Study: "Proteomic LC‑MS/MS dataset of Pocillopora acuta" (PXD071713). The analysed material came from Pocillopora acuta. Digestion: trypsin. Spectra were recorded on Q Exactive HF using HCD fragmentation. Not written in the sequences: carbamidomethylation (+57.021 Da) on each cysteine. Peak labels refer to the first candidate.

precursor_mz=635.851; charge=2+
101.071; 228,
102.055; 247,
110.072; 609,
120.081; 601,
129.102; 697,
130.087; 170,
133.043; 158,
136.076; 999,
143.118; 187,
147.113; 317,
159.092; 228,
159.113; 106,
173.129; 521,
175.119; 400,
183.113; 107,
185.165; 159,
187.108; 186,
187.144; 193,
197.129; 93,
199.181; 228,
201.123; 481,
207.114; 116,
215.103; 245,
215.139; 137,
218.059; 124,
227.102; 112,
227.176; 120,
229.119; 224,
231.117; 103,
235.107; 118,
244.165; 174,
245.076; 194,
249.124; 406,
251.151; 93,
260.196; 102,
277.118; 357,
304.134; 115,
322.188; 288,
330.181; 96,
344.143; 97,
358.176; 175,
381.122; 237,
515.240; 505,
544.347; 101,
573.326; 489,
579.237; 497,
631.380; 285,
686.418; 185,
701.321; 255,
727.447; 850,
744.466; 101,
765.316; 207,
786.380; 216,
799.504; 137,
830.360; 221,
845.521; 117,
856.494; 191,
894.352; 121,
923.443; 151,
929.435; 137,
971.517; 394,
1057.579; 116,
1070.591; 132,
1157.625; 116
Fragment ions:
y1 +R	175.119
y7	727.447
y8 +E	856.494
y9 +D	971.517
y10 +V	1070.591
y11 +S	1157.625
b2 +LS	201.123
b2-H2O	183.113
a2	173.129
imm(E)	102.055
Possible peptides:
  LSVDEPTGIALR (prob. 99%)
PTMs: none
Molecular formula: C55H95N15O19
Monoisotopic mass: 1269.6929 Da
Share of listed intensity explained: 21%
Bonds covered: 6 of 11
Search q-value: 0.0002
Neutral mass: 1269.687 Da
Probably co-isolated: CGYVCNSGYTLSGVQIK [z=3] - y1 147.113, b2 218.059, y2 260.196, b3 381.122, y5 544.347, y6 631.380, y7 744.466